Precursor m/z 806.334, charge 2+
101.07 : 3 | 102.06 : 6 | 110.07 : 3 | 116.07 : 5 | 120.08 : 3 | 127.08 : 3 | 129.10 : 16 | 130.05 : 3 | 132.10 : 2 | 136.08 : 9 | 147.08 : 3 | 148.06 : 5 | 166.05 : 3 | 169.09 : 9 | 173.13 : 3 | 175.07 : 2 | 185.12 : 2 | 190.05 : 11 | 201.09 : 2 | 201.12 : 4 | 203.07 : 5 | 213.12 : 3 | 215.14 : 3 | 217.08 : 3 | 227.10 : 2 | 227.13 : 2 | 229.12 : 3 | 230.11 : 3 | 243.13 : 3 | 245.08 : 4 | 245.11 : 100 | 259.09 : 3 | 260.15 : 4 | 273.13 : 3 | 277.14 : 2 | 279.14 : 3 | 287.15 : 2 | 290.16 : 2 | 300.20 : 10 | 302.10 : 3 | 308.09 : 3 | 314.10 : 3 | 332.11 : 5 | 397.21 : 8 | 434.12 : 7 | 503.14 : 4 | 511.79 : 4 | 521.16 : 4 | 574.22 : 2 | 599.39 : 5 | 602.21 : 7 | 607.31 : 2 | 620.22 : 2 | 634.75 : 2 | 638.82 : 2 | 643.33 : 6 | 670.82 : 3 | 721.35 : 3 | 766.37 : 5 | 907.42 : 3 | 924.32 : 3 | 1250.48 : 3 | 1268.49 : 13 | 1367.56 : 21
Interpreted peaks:
| m/z | ion |
|---|---|
| 148.06 | y1 +E |
| 245.11 | y2 +P |
| 203.07 | b2 +SD |
| 332.11 | b3 +E |
| 924.32 | b8 |
| 1268.49 | b11 +SKE |
| 634.75 | b11++ |
| 1367.56 | b12 +V |
| 130.05 | y1-H2O |
| 227.10 | y2-H2O |
| 314.10 | b3-H2O |
| 1250.48 | b11-H2O |
| 175.07 | a2 |
| 201.12 | int(EV-CO) |
| 217.08 | int(DE-CO) |
| 229.12 | int(EV) |
| 245.08 | int(DE) |
| 259.09 | int(EE) |
| 102.06 | Imm-E |
| 136.08 | Imm-Y |
Leading candidate: SDEEGENYSKEVPE (prob. 0.90)
Modifications: none
Intensity explained: 52%
Bond coverage: 6 of 13
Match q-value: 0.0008
Protein match: Proenkephalin-A (Penk, P22005)
Location: 244-257
Neutral mass: 1610.653 Da
Residues whose order the peaks leave open: S1-D2, E4-Y8, S9-E11

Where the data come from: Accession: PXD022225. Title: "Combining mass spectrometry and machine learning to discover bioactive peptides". The origin of the sample is Mus musculus. Sample details: material: brain; strain: C57BL/KS; genotype: Lepr db/+; health: lean control; time: age 15 weeks. Prep note: protease digestion skipped. MS/MS fragmentation: HCD.